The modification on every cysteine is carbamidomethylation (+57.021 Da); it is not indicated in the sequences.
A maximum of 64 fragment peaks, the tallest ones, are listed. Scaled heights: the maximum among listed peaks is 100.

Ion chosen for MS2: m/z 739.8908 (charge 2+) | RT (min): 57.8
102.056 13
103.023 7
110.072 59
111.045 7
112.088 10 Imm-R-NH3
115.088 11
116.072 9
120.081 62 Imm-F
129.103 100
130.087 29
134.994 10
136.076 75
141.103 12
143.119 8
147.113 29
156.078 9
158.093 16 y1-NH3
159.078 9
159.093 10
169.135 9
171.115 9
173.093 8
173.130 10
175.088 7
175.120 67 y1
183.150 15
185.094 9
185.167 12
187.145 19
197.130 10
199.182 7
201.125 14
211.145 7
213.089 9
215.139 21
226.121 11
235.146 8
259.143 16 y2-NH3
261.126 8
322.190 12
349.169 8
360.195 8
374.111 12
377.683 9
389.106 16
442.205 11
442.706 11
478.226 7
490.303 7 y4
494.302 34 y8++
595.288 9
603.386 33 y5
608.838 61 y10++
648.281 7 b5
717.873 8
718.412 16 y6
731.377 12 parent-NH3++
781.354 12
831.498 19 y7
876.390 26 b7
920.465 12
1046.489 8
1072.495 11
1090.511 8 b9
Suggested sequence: FDNDRLDLTITR [99%]
Theoretical neutral mass: 1477.7525 Da | Error: +9.8 ppm | Bonds covered: 8 of 11 | Observed mass: 1477.767 Da | Termini: one end was not made by the enzyme | Stretches of unproven order: F1-D2, N3-D4, I10-T11

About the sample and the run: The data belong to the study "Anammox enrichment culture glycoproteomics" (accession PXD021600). The study's record names Candidatus Kuenenia stuttgartensis and Candidatus Brocadia sapporoensis. Sample details: material: enrichment culture biomass. Protease for the digest: trypsin. Spectra were acquired by HCD fragmentation; the instrument was Q Exactive.